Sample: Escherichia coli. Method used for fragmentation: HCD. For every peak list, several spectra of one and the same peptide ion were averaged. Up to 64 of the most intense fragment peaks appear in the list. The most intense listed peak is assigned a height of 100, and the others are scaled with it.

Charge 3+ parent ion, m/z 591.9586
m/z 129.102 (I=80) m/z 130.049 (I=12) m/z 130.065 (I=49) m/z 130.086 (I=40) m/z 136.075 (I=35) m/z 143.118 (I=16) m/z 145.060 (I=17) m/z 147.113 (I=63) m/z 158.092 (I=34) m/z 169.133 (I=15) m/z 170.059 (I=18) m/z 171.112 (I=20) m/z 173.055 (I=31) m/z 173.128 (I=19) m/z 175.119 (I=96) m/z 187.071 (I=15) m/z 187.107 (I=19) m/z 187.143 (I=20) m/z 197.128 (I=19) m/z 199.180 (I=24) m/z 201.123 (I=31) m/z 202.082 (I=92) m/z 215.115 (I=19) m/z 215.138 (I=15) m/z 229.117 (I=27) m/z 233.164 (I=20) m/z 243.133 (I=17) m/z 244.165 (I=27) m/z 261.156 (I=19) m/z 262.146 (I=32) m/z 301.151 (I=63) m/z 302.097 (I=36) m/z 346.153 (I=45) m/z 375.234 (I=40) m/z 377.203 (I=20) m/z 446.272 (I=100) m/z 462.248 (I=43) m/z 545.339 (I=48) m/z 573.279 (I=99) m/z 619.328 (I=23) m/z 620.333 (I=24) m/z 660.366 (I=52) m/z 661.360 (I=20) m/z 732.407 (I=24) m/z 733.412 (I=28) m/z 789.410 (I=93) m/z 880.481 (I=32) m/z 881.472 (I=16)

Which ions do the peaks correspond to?
175.119 y1 +R
375.234 y3 +IS
446.272 y4 +A
545.339 y5 +V
660.366 y6 +D
789.410 y7 +E
202.082 b2 +SN
301.151 b3 +V
158.092 y1-NH3
661.360 y6 isotope

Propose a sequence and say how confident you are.
SNVLENNDVEDVAISR (prob. 0.99)

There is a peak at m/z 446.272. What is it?
Peak m/z 446.272 -> y4: the last 4 residues (AISR), charge 1+.

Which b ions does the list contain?
b2 and b3.

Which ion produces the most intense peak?
Assignment for m/z 446.272: y4, i.e. the last 4 residues (AISR), charge 1+.

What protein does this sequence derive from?
Penicillin-binding protein 1A (mrcA, P02918), residues 627 to 642.